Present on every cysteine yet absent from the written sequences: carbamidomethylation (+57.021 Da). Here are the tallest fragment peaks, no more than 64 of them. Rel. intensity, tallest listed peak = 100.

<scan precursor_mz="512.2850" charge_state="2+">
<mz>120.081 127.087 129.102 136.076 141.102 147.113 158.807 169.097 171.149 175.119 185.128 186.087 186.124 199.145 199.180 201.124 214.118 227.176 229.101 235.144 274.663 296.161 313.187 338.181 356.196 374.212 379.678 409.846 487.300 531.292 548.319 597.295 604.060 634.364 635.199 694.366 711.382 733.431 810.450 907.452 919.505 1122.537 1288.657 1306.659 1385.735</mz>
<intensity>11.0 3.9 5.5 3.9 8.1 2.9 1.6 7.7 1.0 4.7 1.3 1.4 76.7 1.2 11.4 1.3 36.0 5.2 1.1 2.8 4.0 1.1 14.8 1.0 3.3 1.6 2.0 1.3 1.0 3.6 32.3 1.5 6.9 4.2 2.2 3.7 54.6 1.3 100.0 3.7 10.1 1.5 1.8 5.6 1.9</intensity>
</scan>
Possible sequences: {"NVVYPLYR": "99%"}
Formula: C49H74N12O12; Calculated mass: 1022.5549 Da; Precursor error: +0.5 ppm; Bonds covered: 5 of 7; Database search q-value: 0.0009; From protein: Large ribosomal subunit protein uL23m (MRPL23, Q16540); Position in protein: 4-11; Protein's organism: Homo sapiens; Observed mass: 1022.555 Da
Peaks accounted for:
* 136.08 = immonium Y
* 171.15 = int. VV-CO
* 175.12 = y1
* 186.12 = a2
* 199.15 = int. VV
* 214.12 = b2
* 274.66 = y4^2+
* 296.16 = b3-NH3
* 313.19 = b3
* 338.18 = y2
* 356.20 = y5^2+
* 531.29 = y4-NH3
* 548.32 = y4
* 711.38 = y5
* 810.45 = y6

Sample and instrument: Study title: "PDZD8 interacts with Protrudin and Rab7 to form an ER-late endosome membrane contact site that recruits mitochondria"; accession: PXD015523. Source organism: Homo sapiens. The study identifies interaction partners of the ER protein PDZD8 and of Protrudin (ZFYVE27) to characterise an ER–late endosome membrane contact site. Endogenous proteins were immunoprecipitated from crosslinked HCT116 cells with anti-PDZD8 or anti-Protrudin antibodies, or without antibody as control, in three biological replicates each, and analysed by label-free mass spectrometry. Recorded for this sample: strain: HCT116; material: cells; treatment: DSP crosslinking; extract: immunoprecipitation, on-bead tryptic digest. Protease used: trypsin. Acquisition was done on Q Exactive Plus. Note that fragments of known charge are reported as if singly charged.